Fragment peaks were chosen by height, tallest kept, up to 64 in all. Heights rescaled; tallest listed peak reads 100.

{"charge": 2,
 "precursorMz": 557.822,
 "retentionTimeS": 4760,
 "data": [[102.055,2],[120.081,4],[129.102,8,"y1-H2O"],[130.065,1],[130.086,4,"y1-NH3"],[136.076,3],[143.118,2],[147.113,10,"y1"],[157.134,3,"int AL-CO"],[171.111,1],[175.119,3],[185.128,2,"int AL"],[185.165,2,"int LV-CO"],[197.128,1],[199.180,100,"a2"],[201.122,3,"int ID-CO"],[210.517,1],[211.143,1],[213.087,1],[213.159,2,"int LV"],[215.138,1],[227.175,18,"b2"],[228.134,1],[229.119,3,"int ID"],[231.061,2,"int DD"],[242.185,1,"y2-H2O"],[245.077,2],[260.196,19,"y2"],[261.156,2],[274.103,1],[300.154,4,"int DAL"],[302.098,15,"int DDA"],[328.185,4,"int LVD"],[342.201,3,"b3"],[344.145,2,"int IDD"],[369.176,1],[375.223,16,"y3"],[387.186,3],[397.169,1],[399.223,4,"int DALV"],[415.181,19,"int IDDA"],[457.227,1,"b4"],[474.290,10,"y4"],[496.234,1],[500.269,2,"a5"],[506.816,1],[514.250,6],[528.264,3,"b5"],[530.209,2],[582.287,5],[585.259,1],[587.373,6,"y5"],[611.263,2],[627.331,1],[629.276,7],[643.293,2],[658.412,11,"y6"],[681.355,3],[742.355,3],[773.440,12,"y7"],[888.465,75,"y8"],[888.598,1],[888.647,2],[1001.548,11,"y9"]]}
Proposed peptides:
1) LIDDALVDLK [0.70]
2) LLDDALVDIK [0.30]
These differ only by I and L, which have the same mass.

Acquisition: The sample comes from Marchantia polymorpha. Digestion protease: trypsin. Fragmentation was carried out by HCD, with Q Exactive Plus as the instrument.